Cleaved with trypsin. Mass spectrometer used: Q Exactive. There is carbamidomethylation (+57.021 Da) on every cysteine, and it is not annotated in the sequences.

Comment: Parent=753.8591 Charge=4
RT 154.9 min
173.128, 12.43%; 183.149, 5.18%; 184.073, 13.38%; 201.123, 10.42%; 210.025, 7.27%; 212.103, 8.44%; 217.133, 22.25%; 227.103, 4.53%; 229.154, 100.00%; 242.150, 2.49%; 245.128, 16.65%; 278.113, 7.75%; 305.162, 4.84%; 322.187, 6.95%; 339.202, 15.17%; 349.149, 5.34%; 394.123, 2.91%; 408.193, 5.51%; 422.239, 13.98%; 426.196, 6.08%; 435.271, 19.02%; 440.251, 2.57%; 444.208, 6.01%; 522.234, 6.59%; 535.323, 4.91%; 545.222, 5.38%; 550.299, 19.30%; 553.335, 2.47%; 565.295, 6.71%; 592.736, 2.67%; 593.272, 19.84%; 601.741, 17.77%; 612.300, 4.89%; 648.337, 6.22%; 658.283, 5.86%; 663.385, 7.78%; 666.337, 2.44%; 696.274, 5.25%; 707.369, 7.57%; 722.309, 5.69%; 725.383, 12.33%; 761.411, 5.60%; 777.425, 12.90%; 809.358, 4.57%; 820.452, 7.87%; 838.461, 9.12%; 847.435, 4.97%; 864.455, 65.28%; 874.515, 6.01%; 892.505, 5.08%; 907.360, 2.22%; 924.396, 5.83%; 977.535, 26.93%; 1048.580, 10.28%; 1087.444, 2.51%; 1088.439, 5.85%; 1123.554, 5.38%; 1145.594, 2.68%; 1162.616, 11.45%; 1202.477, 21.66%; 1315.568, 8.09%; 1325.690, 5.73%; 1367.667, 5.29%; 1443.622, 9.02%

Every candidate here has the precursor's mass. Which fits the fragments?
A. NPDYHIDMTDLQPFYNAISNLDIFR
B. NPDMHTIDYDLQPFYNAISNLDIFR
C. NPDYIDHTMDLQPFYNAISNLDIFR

The answer is NPDMHTIDYDLQPFYNAISNLDIFR, option B. The counts of b and y ions that match are 18 for A, 21 for B and 18 for C.

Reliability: 99%
Matched peaks: 173.128: internal IS-CO, 201.123: internal IS, 212.103: b2, 217.133: internal PF-CO, 242.150: internal LQ, 245.128: internal PF, 278.113: internal YN, 305.162: y2-NH3, 322.187: y2, 339.202: internal LQP, 349.149: internal YNA, 394.123: internal DYD, 408.193: internal PFY, 435.271: y3, 522.234: internal PFYN, 550.299: y4, 592.736: b10-H2O++, 593.272: internal PFYNA, 601.741: b10++, 658.283: b11++, 663.385: y5, 696.274: b6, 722.309: b12++, 777.425: y6, 809.358: b7, 847.435: y7-NH3, 864.455: y7, 907.360: b8-NH3, 924.396: b8, 977.535: y8, 1048.580: y9, 1087.444: b9, 1145.594: y10-NH3, 1162.616: y10, 1202.477: b10, 1315.568: b11, 1325.690: y11, 1443.622: b12